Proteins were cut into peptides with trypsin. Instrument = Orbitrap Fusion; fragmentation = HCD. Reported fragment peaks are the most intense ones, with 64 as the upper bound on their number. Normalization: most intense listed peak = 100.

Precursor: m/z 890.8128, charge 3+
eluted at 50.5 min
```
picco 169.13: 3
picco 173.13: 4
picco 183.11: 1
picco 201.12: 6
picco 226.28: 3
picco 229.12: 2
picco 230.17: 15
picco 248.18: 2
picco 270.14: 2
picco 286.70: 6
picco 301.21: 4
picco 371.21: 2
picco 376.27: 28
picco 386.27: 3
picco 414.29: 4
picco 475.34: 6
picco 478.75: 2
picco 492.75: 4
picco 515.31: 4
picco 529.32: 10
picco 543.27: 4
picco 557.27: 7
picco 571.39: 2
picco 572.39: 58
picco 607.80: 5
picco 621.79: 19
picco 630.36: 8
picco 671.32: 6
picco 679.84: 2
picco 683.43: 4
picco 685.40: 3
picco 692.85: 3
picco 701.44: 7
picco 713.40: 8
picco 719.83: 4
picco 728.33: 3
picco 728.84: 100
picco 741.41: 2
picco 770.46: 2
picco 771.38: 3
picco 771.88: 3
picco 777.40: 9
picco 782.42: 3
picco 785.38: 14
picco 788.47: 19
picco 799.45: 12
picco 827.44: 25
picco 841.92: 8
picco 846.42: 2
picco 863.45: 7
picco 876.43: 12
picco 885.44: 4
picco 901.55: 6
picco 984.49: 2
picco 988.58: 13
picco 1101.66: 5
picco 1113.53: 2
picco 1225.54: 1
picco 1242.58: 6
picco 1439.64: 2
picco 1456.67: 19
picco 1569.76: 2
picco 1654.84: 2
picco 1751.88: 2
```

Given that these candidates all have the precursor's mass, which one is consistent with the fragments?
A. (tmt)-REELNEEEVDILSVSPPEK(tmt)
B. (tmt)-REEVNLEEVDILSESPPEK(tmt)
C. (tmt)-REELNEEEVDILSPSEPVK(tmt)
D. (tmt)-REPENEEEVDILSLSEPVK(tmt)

Answer: D
Series b and y, matched ions: 3 for A, 3 for B, 8 for C and 26 for D.

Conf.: 0.99
Matched peaks:
728.84 b10 2+
572.39 y3
376.27 y1
1456.67 b10
788.47 y5
621.79 b8 2+
230.17 cleaved tag
785.38 b11 2+
988.58 y7
876.43 b13-H2O 2+
841.92 b12 2+
557.27 b7 2+
701.44 y4
201.12 int LS
475.34 y2
671.32 b9 2+
1242.58 b8
286.70 y3 2+
901.55 y6
1101.66 y8
885.44 b13 2+
515.31 b2
719.83 b10-H2O 2+
683.43 y4-H2O
173.13 int LS-CO
492.75 b6 2+
386.27 b1
741.41 b4
1439.64 b10-NH3
1113.53 b7
1569.76 b11
770.46 y5-H2O
229.12 int EV
984.49 b6
371.21 b4 2+
1225.54 b8-NH3
183.11 int LS-H2O